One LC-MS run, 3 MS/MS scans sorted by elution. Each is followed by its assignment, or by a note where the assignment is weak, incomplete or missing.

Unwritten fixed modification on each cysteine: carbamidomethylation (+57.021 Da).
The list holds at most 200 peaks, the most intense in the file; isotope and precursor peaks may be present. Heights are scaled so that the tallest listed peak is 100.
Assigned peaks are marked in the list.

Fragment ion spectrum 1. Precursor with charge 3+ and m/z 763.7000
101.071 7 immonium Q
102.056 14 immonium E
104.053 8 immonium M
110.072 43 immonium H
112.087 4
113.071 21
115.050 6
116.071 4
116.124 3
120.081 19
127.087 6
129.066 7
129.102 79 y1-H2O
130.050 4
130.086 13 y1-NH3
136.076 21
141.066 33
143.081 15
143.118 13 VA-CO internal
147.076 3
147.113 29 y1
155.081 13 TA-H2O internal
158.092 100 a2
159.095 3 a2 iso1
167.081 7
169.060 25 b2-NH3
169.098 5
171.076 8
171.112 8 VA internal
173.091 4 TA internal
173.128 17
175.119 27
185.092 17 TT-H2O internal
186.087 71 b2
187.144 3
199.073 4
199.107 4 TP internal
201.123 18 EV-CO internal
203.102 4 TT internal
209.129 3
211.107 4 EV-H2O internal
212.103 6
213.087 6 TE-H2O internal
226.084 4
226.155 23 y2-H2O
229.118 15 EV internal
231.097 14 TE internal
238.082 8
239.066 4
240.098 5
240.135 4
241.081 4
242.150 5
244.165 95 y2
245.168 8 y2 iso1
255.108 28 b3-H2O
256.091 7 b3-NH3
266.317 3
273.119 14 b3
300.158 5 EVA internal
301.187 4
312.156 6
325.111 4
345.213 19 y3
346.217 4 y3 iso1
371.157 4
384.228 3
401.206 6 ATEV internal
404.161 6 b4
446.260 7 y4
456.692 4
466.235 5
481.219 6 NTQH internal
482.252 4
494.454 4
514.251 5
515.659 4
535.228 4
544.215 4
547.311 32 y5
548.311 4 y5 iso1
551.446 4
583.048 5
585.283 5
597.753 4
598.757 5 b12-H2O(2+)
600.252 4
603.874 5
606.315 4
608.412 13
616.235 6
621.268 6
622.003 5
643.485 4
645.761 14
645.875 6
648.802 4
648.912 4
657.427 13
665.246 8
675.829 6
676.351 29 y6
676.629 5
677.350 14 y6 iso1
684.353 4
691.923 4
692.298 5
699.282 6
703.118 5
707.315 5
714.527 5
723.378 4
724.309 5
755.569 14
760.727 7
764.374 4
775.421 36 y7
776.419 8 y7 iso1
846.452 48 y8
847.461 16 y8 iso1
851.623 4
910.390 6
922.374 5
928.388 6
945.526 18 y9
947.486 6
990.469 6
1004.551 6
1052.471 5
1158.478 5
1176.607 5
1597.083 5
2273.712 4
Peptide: NASMNTQHGTATEVAVETTTPK as its M+1 isotope (90%)
Theoretical neutral mass: 2287.0750 Da
Protein's organism: Homo sapiens

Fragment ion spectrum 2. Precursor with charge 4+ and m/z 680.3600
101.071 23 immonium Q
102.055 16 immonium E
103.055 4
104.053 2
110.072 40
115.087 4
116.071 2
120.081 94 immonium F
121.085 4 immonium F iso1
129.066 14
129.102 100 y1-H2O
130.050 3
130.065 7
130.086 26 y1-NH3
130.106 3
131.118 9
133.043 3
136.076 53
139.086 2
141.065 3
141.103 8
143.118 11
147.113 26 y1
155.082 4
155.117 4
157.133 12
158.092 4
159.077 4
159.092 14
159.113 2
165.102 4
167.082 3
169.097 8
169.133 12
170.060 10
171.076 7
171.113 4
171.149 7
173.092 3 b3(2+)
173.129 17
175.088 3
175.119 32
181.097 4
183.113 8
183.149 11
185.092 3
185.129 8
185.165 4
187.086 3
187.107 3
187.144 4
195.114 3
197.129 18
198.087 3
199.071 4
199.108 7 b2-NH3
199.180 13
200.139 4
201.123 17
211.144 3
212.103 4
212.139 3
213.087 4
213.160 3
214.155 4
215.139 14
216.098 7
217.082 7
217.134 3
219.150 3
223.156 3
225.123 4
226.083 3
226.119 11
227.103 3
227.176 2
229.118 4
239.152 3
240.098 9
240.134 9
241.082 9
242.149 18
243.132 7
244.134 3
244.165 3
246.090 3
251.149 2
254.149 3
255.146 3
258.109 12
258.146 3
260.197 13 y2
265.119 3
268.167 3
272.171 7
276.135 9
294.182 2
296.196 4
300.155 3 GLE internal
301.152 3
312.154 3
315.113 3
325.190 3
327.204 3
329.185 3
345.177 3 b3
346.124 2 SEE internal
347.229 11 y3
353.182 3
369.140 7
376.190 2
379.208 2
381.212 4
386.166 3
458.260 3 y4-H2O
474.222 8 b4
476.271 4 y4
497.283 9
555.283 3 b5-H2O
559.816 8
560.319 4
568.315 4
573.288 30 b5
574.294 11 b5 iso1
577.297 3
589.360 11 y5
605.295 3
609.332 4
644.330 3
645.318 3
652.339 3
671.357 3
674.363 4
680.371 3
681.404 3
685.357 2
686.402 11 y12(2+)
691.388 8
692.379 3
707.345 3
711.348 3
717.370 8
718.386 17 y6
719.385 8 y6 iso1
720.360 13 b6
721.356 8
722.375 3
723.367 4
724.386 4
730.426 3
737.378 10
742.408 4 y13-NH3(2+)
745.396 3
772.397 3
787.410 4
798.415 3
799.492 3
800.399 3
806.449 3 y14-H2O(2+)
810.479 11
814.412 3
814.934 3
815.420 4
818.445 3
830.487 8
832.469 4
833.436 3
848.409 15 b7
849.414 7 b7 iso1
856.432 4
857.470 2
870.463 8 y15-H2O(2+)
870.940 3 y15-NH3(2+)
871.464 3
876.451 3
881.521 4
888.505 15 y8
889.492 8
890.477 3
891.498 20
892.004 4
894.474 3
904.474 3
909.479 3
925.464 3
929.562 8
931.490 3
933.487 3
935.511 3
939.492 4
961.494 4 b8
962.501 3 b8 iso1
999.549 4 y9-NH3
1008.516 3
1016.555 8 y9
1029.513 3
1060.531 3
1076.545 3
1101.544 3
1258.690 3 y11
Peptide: KSEEVFQLQEQ[+0.9840]INKQGLEIESLK (40%) or KSEEVFQLQ[+0.9840]EQINKQGLEIESLK (40%) or KSEEVFQLQEQIN[+0.9840]KQGLEIESLK (10%) or KSEEVFQLQEQINKQGLEIESLK as its M+1 isotope (5%)
Protein's organism: Homo sapiens

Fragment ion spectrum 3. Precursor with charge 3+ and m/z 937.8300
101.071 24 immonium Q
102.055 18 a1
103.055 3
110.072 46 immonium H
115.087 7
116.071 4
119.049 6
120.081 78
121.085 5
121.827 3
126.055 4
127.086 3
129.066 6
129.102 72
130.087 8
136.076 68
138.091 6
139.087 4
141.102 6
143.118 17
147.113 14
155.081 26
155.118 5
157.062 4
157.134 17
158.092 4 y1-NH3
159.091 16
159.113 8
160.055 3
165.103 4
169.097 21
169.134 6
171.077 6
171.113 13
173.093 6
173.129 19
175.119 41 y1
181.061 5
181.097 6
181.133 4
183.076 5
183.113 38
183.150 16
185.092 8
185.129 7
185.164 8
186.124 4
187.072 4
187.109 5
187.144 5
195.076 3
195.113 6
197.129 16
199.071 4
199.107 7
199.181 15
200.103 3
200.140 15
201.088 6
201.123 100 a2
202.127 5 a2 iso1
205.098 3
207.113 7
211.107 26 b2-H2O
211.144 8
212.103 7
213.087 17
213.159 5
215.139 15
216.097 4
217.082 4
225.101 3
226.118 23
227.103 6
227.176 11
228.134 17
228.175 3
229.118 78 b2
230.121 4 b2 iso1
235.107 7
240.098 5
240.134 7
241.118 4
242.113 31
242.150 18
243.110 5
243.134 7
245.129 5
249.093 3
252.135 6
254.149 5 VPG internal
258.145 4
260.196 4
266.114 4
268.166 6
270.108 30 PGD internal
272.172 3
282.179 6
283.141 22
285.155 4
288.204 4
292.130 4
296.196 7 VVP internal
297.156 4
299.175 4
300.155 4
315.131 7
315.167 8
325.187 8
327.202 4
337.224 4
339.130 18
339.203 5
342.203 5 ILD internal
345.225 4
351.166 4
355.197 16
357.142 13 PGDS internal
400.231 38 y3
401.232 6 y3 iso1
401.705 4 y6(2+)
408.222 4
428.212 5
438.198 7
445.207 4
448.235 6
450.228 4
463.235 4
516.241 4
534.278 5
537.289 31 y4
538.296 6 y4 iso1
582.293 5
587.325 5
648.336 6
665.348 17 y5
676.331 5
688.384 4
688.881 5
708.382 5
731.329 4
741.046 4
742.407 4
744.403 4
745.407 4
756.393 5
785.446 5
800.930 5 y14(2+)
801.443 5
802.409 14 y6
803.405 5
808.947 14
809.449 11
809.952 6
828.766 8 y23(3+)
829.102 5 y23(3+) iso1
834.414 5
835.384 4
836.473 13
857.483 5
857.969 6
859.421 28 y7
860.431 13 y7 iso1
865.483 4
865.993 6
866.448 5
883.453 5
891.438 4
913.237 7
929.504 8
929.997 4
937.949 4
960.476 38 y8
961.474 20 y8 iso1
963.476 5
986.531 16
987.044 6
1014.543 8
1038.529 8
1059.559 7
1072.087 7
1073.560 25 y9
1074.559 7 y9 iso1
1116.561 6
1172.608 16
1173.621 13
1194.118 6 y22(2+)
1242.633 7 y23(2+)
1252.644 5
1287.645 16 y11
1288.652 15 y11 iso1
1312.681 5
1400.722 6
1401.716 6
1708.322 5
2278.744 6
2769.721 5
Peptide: EVVPGDSVN[+0.9840]SLLSILDVITGHQHPQR (65%) or EVVPGDSVNSLLSILDVITGHQHPQR as its M+1 isotope (30%)
The extra dalton could be deamidation or an isotope peak.
Protein's organism: Homo sapiens

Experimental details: Species of origin: Homo sapiens. Recorded for this sample: material: fibroblast cells; treatment: interleukin 1-beta; extract: nuclear protein fraction; method: data-dependent LC-MS/MS, Q Exactive, label-free. Proteins were digested with trypsin. Fragmentation | HCD.